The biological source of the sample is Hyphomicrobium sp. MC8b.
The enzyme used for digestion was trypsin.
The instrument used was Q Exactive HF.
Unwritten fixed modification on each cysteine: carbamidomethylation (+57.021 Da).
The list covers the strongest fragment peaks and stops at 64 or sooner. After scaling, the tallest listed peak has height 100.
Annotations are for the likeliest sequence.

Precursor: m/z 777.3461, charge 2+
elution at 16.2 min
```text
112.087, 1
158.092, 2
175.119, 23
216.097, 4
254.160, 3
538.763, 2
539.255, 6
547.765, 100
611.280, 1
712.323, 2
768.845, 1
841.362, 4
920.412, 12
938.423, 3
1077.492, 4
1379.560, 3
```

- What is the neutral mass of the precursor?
  From (m/z − 1.00728) × 2 we get 1552.678 Da.

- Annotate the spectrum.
  175.119: y1 | 611.280: y5 | 712.323: y6 | 841.362: y7 | 547.765: y9^2 | 216.097: b2 | 1379.560: b12 | 158.092: y1-17 | 1077.492: y9-17 | 538.763: y9-18^2 | 539.255: y9-17^2 | 768.845: parent-17^2 | 254.160: int. PR | 112.087: imm(R-17)

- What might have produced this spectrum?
  SQEDPRETYASDR (99%)

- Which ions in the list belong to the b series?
  b2 and b12.